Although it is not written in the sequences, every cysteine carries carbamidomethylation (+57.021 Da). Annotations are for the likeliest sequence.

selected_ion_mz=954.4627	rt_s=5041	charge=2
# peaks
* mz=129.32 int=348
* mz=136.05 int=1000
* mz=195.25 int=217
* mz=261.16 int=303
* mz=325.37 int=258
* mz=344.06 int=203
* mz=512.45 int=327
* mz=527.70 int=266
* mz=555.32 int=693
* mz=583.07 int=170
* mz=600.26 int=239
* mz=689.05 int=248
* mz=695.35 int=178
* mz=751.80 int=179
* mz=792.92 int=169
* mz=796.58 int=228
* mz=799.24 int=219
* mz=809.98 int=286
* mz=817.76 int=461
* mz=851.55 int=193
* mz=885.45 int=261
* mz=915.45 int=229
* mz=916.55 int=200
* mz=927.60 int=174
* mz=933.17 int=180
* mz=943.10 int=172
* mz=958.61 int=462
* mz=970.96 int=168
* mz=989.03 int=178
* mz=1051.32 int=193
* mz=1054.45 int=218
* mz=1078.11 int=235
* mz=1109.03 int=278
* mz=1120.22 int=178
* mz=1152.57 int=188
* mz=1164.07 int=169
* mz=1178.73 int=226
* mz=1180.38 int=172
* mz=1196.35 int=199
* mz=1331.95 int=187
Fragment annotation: 555.32 [y5], 817.76 [y7], 1178.73 [y10], 695.35 [y13++], 261.16 [b2]
Best match: M(ox)LNSGPGGMMVFDPALVR
Probability correct: 90%
Molecular formula: C82H134N22O24S3 | Error: +0.3 ppm | Intensity explained: 18% | Bonds covered: 5 of 17 | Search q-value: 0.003 | Precursor neutral mass: 1906.911 Da | Residues whose order the peaks leave open: M1-L2, N3-G5, P6-G8, M9-V11, F12-D13, P14-R18

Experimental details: The biological source of the sample is Methylorubrum extorquens PA1. The sample: strain: PA1; material: bacterial cells; setting: in planta (Arabidopsis thaliana phyllosphere). Enzymatic digestion was performed using trypsin. Note that the data were acquired on Orbitrap Fusion with HCD fragmentation. Fragment tolerance: 0.5 m/z.